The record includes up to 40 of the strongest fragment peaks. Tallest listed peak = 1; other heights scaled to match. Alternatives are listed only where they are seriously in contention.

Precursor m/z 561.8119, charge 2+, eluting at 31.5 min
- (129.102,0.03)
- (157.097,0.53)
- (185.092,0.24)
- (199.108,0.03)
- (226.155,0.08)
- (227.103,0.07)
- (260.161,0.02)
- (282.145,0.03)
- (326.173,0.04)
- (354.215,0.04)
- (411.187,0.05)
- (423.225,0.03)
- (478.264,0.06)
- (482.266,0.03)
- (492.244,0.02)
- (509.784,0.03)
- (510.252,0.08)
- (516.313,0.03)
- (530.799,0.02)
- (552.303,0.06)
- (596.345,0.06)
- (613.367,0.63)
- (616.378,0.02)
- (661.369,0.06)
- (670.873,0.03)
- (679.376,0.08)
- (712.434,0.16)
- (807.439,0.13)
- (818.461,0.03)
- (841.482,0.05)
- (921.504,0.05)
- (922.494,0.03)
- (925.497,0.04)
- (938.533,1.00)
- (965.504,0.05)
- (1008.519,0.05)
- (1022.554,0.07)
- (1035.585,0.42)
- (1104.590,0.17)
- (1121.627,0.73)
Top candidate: SPPEVPKQQL - secure
Elemental formula: C50H83N13O16
Monoisotopic mass: 1121.6081 Da
Intensity explained: 70%
Bond coverage: 7 of 9
Protein match: SWI/SNF-related matrix-associated actin-dependent regulator of chromatin subfamily A-like protein 1 (SMARCAL1, Q9NZC9)
Protein's organism: Homo sapiens
Observed mass: 1121.609 Da
Order not fixed by the main ion series: K7-Q8, Q9-L10
Explained peaks: {"a2": 157.097, "b2": 185.092, "int PE-CO": 199.108, "int PK": 226.155, "int PE": 227.103, "y2": 260.161, "b3": 282.145, "int PEV": 326.173, "int PKQ": 354.215, "b4": 411.187, "b8-H2O²⁺": 423.225, "b5-H2O": 492.244, "y9-NH3²⁺": 509.784, "b5": 510.252, "y4": 516.313, "y5-NH3": 596.345, "y5": 613.367, "int PEVPKQ": 679.376, "y6": 712.434, "y7": 841.482, "y8-NH3": 921.504, "y8": 938.533, "y9": 1035.585}

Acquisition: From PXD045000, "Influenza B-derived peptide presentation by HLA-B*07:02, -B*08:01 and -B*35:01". The sample under study is from Homo sapiens. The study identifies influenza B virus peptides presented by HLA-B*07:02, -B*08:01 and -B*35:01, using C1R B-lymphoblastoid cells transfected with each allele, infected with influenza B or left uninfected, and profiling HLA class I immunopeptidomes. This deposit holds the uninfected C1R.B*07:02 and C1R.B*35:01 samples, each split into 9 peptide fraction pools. Peptides analyzed as is, no protease digest. Data acquired on Q Exactive.